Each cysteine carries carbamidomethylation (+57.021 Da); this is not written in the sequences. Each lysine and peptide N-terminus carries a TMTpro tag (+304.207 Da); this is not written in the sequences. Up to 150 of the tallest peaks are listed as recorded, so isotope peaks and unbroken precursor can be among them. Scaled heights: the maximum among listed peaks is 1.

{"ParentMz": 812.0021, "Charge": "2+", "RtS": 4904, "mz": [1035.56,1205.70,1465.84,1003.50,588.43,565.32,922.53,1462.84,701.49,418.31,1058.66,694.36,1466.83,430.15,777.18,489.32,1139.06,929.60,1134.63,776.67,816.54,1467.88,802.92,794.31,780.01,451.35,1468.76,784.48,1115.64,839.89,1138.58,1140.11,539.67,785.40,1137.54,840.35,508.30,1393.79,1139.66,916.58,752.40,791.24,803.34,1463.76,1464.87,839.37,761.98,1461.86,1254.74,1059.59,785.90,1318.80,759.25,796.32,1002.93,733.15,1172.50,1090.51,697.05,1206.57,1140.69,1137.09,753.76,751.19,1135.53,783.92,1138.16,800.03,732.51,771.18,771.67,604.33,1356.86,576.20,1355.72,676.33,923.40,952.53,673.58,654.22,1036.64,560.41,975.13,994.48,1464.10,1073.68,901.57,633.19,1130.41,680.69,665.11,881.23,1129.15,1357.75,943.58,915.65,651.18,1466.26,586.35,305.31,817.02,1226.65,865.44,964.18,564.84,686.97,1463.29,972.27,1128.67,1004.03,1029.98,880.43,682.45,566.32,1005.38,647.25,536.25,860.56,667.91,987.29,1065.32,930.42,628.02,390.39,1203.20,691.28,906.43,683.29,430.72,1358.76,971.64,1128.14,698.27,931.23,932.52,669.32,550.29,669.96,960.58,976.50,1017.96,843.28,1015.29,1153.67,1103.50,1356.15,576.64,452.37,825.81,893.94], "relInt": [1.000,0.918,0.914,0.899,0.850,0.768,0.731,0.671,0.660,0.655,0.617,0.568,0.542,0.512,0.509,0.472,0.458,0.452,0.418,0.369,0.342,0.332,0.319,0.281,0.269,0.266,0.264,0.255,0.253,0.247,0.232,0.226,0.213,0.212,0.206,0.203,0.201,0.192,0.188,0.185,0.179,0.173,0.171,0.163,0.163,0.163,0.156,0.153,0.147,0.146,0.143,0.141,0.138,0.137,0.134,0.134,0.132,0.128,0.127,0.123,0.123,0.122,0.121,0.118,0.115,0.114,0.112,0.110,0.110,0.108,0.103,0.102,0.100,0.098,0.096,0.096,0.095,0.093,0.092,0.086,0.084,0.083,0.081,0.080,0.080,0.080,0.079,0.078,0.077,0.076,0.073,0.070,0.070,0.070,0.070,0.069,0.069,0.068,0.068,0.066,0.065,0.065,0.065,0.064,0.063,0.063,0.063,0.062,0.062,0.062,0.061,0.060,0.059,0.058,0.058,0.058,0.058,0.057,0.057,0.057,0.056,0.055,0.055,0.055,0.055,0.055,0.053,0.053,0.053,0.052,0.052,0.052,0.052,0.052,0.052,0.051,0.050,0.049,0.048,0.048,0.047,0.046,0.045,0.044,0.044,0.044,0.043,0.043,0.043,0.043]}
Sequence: LAVIDIEGGK
Match confidence: 99%
PTMs: only the fixed ones; Calculated mass: 1621.9900 Da; Precursor mass error: -0.2 ppm; Explained intensity: 39%; Bonds covered: 9 of 9; Organism: Streptomyces formicae; Order not fixed by the main ion series: none
What each peak is: 390.39 = a1, 418.31 = b1, 451.35 = y1, 452.37 = y1 M+1, 489.32 = b2, 508.30 = y2, 560.41 = a3, 565.32 = y3, 566.32 = y3 M+1, 588.43 = b3, 673.58 = a4, 694.36 = y4, 701.49 = b4, 802.92 = precursor-H2O^2+, 816.54 = b5, 901.57 = a6, 922.53 = y6, 923.40 = y6 M+1, 929.60 = b6, 930.42 = b6 M+1, 1035.56 = y7, 1036.64 = y7 M+1, 1058.66 = b7, 1059.59 = b7 M+1, 1115.64 = b8, 1134.63 = y8, 1135.53 = y8 M+1, 1205.70 = y9, 1206.57 = y9 M+1

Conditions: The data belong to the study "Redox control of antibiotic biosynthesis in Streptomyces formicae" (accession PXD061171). The specimen is from Streptomyces formicae. Recorded for this sample: material: whole-cell biomass; medium: SFM agar; time: 5 days growth. Enzyme used for proteolysis: trypsin. Instrument: Orbitrap Eclipse (fragmentation by CID). Fragments were measured at unit resolution, so match them within 0.5 m/z.